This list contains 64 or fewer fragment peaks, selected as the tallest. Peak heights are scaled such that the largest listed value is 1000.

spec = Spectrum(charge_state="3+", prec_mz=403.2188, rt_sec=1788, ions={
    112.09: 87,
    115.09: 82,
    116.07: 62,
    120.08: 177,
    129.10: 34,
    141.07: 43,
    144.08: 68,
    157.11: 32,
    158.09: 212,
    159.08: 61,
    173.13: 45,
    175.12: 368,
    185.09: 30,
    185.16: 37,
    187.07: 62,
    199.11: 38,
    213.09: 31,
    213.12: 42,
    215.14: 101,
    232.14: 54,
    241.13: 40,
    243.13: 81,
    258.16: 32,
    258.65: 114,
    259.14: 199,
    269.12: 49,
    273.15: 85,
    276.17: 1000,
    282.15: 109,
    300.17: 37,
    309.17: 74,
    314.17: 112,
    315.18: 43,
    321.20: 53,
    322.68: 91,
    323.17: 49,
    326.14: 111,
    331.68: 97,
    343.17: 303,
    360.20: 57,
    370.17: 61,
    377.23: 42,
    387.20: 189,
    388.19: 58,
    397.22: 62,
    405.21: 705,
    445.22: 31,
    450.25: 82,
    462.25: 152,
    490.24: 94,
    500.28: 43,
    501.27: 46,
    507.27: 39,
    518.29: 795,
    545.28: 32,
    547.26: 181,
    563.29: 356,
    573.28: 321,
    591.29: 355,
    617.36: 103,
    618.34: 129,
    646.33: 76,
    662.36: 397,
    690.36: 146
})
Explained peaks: 112.09 [immonium R-NH3], 120.08 [immonium F], 157.11 [y1-H2O+], 158.09 [y1-NH3+], 159.08 [a2+], 175.12 [y1+], 187.07 [b2+], 215.14 [LE-CO internal], 243.13 [LE internal], 258.16 [y2-H2O+], 259.14 [y2-NH3+], 276.17 [y2+], 315.18 [a3+], 326.14 [b3-NH3+], 343.17 [b3+], 387.20 [y3-H2O+], 397.22 [p-H2O+++], 405.21 [y3+], 462.25 [a4+], 490.24 [b4+], 500.28 [y4-H2O+], 501.27 [y4-NH3+], 518.29 [y4+], 563.29 [a5+], 573.28 [b5-H2O+], 591.29 [b5+], 617.36 [y5+], 662.36 [a6+], 690.36 [b6+]
First choice: GERFTVLETR
Confidence: very high, 99%
Other contenders: nothing close
Modifications: none
Elemental formula: C52H86N16O17
Monoisotopic mass: 1206.6357 Da
Explained intensity: 75%

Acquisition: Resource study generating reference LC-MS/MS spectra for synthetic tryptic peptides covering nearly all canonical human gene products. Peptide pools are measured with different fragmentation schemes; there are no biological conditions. Experimental condition: run type: standard. Fragmentation: HCD. These are synthetic peptides, not a digest.